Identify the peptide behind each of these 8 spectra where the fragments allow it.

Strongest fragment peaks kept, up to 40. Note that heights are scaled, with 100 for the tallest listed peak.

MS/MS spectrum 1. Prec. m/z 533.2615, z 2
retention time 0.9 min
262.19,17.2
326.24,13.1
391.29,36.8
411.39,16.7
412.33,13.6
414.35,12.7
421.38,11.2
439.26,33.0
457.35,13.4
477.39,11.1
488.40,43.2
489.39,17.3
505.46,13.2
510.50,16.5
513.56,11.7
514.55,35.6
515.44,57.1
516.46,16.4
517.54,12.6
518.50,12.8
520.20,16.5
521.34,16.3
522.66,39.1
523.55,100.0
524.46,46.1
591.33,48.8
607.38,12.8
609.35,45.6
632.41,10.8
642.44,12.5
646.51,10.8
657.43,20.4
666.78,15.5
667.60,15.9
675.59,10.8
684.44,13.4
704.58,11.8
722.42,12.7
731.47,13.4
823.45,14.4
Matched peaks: 262.19 [y2]; 391.29 [y3]; 609.35 [y4]; 722.42 [y5]; 823.45 [y6]; 457.35 [b4]; 326.24 [b3-H2O]; 657.43 [b5-H2O]
Potential peptides:
1. ELTLW[Dioxidation]ESR 90%

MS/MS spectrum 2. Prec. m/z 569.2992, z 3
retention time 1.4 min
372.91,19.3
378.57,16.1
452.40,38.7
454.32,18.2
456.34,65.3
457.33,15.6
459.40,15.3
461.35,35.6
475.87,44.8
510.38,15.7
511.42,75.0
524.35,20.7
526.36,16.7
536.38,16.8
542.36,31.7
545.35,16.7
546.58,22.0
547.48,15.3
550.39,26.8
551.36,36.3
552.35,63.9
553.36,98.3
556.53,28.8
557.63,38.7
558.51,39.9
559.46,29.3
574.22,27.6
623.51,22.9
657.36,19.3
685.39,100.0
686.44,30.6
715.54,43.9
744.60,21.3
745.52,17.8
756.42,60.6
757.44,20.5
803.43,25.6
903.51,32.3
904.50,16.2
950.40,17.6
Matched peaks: 456.34 [y4]; 685.39 [y6]; 756.42 [y7]; 903.51 [y8]; 452.40 [y8++]; 623.51 [y11++]; 715.54 [y13++]; 461.35 [b4]; 574.22 [b5]; 803.43 [b7]; 950.40 [b8]; 475.87 [b8++]; 511.42 [b9++]; 552.35 [y5-H2O]; 657.36 [b6-H2O]; 457.33 [y4 isotope]; 686.44 [y6 isotope]; 757.44 [y7 isotope]; 904.50 [y8 isotope]
Potential peptides:
1. LM[Dioxidation]ALITQFADNPALR 85%

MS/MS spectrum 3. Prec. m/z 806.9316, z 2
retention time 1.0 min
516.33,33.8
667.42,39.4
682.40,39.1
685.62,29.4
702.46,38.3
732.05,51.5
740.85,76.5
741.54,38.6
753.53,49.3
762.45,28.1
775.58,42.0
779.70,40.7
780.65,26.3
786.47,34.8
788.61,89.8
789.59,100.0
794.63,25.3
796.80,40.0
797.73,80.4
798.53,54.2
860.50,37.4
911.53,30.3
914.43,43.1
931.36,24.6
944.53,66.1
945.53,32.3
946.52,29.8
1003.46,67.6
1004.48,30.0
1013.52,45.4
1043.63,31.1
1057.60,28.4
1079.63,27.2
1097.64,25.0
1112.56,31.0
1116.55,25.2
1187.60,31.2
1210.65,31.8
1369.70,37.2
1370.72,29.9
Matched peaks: 516.33 [y5]; 702.46 [y7]; 860.50 [y9]; 931.36 [y10]; 1187.60 [y12]; 682.40 [b6]; 753.53 [b7]; 911.53 [b9]; 1097.64 [b11]; 1210.65 [b12]; 1079.63 [b11-H2O]; 797.73 [prec-H2O++]
Potential peptides:
1. AQILQQAGTSVLAQAN 90%

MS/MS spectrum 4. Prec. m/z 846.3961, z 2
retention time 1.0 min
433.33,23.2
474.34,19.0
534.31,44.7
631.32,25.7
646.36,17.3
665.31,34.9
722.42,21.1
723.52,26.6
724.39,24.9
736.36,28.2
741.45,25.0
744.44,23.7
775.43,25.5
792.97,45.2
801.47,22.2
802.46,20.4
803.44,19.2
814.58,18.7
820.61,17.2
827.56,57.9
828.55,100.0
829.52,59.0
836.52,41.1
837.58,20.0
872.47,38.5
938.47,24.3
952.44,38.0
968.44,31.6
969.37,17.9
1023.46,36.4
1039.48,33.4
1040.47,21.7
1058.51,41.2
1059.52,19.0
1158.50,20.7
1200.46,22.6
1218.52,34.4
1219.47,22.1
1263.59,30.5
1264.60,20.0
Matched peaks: nothing assigned
Potential peptides: not identified

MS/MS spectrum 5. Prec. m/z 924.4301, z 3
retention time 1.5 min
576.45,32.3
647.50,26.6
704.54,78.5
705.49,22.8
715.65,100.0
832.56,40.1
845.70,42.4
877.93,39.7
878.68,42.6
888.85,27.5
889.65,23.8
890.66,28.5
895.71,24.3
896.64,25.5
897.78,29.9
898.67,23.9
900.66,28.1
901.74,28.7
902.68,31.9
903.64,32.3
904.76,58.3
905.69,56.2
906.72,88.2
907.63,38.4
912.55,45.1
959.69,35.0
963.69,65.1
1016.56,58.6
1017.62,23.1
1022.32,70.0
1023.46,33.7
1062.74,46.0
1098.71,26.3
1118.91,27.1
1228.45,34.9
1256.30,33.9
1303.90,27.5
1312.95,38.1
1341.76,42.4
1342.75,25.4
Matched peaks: 576.45 [y5]; 647.50 [y6]; 704.54 [y7]; 832.56 [y8]; 963.69 [y9]; 904.76 [b17++]; 1062.74 [b20++]; 1256.30 [b24++]; 1312.95 [b25++]; 895.71 [b17-H2O++]; 1303.90 [b25-H2O++]; 705.49 [y7 isotope]
Potential peptides:
1. WMM[Oxidation]DQSNIGSGATVAELMQGATNTLK with an M+1 precursor 25%
2. WM[Oxidation]MDQSNIGSGATVAELMQGATNTLK with an M+1 precursor 20%
3. W[Oxidation]MMDQSNIGSGATVAELMQGATNTLK with an M+1 precursor 10%
The site of the modification is ambiguous.

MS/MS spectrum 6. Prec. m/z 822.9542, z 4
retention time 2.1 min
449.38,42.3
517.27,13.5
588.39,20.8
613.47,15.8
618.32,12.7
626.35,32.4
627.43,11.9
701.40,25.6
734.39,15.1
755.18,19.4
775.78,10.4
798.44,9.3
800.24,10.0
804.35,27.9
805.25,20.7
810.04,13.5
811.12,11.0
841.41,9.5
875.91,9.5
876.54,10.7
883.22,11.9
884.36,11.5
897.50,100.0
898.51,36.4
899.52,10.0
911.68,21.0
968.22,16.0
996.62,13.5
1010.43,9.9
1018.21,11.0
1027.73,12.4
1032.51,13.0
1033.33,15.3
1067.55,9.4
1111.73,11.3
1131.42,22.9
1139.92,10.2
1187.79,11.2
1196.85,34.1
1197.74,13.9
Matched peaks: 517.27 [y5]; 588.39 [y6]; 701.40 [y7]; 897.50 [y9]; 449.38 [y9++]; 1067.55 [y11]; 1111.73 [y23++]; 626.35 [b7]; 627.43 [b7 isotope]; 898.51 [y9 isotope]
Potential peptides:
1. IVTGVGVPQITAVSDAVEALEGLGIPVIADGGIR with an M+2 precursor 80%
2. IVTGVGVPQ[Deamidated]ITAVSDAVEALEGLGIPVIADGGIR with an M+1 precursor 10%
A deamidated peptide is hard to tell from a heavier isotope of the unmodified one.

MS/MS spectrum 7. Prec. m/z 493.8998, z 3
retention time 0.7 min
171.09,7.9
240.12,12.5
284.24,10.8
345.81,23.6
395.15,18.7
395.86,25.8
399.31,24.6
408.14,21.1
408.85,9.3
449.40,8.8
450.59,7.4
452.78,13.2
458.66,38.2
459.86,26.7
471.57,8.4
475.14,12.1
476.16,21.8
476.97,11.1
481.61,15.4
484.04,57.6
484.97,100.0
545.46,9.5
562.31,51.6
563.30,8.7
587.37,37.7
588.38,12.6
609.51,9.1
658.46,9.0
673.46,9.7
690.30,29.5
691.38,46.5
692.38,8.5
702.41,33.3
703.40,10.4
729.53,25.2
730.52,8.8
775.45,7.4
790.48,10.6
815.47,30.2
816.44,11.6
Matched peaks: 690.30 [y6]; 345.81 [y6++]; 395.15 [y7++]; 609.51 [y11++]; 449.40 [b4]; 790.48 [b7]; 658.46 [b12-H2O++]; 562.31 [y5 or b5]
Potential peptides:
1. VYDALEVQN[Deamidated]GNEK 65%
2. VYDALEVQNGN[Deamidated]EK 10%
The site of the modification is ambiguous.

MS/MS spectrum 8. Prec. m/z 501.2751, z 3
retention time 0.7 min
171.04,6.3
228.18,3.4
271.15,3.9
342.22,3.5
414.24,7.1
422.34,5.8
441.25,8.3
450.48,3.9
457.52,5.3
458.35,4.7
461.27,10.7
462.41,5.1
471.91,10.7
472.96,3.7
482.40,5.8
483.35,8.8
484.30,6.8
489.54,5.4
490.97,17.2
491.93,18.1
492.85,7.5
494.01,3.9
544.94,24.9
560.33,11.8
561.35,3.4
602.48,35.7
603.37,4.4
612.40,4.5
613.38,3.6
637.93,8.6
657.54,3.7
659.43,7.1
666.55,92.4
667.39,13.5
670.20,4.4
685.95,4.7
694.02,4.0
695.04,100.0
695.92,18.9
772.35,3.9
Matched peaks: 461.27 [y5]; 560.33 [y6]; 659.43 [y7]; 544.94 [y11++]; 602.48 [y12++]; 637.93 [y13++]; 666.55 [y14++]; 695.04 [y15++]; 171.04 [b2]; 228.18 [b3]; 414.24 [b5]; 422.34 [b9++]; 471.91 [b10++]; 271.15 [a4]; 561.35 [y6 isotope]
Potential peptides:
1. LGGADGKTE[Methyl]VVSIGGK 50%
2. LGGADGK[Methyl]TEVVSIGGK 35%
The site of the modification is ambiguous.

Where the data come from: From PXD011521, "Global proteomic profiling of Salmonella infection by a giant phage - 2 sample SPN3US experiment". Digestion of the proteins employed trypsin. Instrument for these spectra: LTQ Orbitrap Velos. Low-resolution MS/MS; allow 0.5 m/z on fragment masses.